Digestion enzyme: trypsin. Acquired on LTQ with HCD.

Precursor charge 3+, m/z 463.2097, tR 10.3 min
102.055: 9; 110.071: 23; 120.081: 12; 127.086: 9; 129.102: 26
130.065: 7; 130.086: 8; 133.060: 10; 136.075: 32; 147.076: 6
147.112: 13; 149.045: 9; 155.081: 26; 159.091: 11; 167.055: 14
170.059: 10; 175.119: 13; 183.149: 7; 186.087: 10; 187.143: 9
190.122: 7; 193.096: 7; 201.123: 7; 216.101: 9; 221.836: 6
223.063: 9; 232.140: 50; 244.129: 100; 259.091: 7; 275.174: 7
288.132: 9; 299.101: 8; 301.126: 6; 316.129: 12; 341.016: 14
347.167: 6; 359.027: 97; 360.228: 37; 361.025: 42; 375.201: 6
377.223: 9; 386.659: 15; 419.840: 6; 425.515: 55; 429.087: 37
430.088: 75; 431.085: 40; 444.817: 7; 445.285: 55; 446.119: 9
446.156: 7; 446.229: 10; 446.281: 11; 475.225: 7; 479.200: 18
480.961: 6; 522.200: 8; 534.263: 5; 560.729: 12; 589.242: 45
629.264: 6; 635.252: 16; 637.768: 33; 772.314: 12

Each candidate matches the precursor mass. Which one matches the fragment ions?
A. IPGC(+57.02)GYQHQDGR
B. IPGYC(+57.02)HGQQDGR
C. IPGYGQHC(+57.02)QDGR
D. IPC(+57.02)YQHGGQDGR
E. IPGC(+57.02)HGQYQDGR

IPGYGQHC(+57.02)QDGR, choice C. Count of matched b and y ions: 7 for A, 8 for B, 11 for C, 6 for D and 7 for E.

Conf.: 99%
Assigned peaks: imm. H at 110.071, imm. Y at 136.075, y1 at 175.119, a2 at 183.149, y2 at 232.140, y3 at 347.167, y6^2+ at 386.659, y11^3+ at 425.515, y4 at 475.225, y8^2+ at 479.200, y9^2+ at 560.729, y10^2+ at 589.242, y5 at 635.252, y11^2+ at 637.768, y6 at 772.314